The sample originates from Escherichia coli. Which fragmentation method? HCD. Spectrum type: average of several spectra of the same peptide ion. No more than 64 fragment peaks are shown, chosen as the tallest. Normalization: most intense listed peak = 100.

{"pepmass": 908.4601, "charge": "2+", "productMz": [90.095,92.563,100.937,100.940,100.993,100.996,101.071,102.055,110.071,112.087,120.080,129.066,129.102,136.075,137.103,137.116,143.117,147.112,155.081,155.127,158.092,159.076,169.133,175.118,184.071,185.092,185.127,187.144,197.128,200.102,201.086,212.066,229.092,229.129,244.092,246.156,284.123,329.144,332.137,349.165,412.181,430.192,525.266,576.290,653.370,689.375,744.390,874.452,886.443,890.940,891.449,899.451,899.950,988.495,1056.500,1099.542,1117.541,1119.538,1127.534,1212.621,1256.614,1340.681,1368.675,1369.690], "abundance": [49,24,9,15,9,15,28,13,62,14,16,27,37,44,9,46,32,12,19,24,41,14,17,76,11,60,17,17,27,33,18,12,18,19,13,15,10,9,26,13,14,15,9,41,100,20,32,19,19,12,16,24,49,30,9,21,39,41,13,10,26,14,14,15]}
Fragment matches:
y1: 175.118
y2: 246.156
y3: 349.165
y6: 576.290
y7: 689.375
y9: 874.452
y10: 988.495
y11: 1117.541
y14++: 744.390
b2: 129.066
b3: 200.102
b4: 329.144
b5: 430.192
b10: 1056.500
b11: 1127.534
b14: 1368.675
y1-NH3: 158.092
y2-NH3: 229.129
y3-NH3: 332.137
y12-NH3: 1256.614
y13-NH3: 1369.690
b5-H2O: 412.181
b6-H2O: 525.266
a2: 101.071
a11: 1099.542
a14: 1340.681
prec-H2O++: 899.451
prec-NH3++: 899.950
int(AL): 185.127
int(AE): 201.086
int(NN): 229.092
int(EN): 244.092
imm. E: 102.055
imm. R-NH3: 112.087
Shortlist: {"GAAETIRENNALGAVCAR": "high, 99%"}
Elemental formula: C73H126N26O26S | From protein: NAD-dependent dihydropyrimidine dehydrogenase subunit PreT (preT, P76440) | Protein positions: 58-75 | Organism: Escherichia coli | Residues the ladder does not order: G1-A2, I6-R7, G13-A14